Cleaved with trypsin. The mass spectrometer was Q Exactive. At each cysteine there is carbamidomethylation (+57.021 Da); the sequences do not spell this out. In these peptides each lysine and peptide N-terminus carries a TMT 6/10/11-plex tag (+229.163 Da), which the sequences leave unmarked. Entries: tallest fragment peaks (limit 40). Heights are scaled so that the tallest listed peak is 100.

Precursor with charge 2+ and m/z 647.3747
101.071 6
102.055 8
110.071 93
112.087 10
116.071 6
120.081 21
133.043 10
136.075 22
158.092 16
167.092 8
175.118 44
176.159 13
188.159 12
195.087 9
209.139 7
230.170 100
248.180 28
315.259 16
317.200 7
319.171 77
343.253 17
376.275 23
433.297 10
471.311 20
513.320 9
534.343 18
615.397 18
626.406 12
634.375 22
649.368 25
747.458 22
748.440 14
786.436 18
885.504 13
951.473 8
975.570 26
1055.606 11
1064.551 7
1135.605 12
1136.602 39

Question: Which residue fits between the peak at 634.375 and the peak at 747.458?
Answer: The difference is 113.083, which corresponds to leucine or isoleucine (L/I), residue mass 113.084.

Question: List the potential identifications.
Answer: LQYLIDSGR
Estimated probability: 0.99

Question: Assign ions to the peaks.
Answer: tag ion (230.170), y3 (319.171), y1 (175.118), b6 (975.570), Imm-Y (136.075), b4 (747.458), b3 (634.375), b2 (471.311), b1 (343.253), a1 (315.259), y1-NH3 (158.092), Imm-R-NH3 (112.087), Imm-Q (101.071)

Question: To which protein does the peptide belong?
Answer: Large ribosomal subunit protein uL15m (NEMVEDRAFT_v1g94717, A7RVF0), residues 96 to 104.